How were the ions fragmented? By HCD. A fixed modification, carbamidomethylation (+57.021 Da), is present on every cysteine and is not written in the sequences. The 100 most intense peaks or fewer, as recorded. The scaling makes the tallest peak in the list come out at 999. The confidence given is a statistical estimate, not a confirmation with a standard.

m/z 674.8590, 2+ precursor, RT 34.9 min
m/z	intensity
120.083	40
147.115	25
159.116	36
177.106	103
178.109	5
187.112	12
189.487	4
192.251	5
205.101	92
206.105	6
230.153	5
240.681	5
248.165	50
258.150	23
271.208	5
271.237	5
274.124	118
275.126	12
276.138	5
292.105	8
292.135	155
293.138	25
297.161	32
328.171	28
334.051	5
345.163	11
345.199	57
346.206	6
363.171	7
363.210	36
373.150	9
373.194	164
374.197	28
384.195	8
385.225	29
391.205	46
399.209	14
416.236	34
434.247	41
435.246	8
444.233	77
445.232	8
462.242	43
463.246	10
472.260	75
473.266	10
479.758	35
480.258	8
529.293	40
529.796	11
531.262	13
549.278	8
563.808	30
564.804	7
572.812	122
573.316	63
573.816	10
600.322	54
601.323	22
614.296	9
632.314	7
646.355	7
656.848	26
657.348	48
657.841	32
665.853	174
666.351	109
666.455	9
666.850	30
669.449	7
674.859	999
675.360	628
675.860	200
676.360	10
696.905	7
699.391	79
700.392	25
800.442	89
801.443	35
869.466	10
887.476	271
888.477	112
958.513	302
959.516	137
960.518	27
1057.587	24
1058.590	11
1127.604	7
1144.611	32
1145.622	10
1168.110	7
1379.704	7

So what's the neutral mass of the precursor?
It comes to 1347.703 Da, via (m/z − 1.00728) × 2.

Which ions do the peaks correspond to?
147.115 -> y1, 248.165 -> y2, 385.225 -> y3, 472.260 -> y4, 646.355 -> y12^2, 205.101 -> b2, 292.135 -> b3, 462.242 -> b5, 549.278 -> b6, 230.153 -> y2-H2O, 1127.604 -> y11-NH3, 563.808 -> y11-H2O^2, 274.124 -> b3-H2O, 444.233 -> b5-H2O, 531.262 -> b6-H2O, 632.314 -> b7-H2O, 177.106 -> a2, 434.247 -> a5, 665.853 -> precursor-H2O^2, 258.150 -> SLG internal, 120.083 -> imm F, 178.109 -> a2 M+1, 206.105 -> b2 M+1, 275.126 -> b3-H2O M+1, 293.138 -> b3 M+1, 435.246 -> a5 M+1, 445.232 -> b5-H2O M+1, 463.246 -> b5 M+1, 473.266 -> y4 M+1, 666.351 -> precursor-H2O^2 M+1, 666.850 -> precursor-H2O^2 M+2

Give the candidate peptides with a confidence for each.
  GFSLGSTVKSHTK [secure]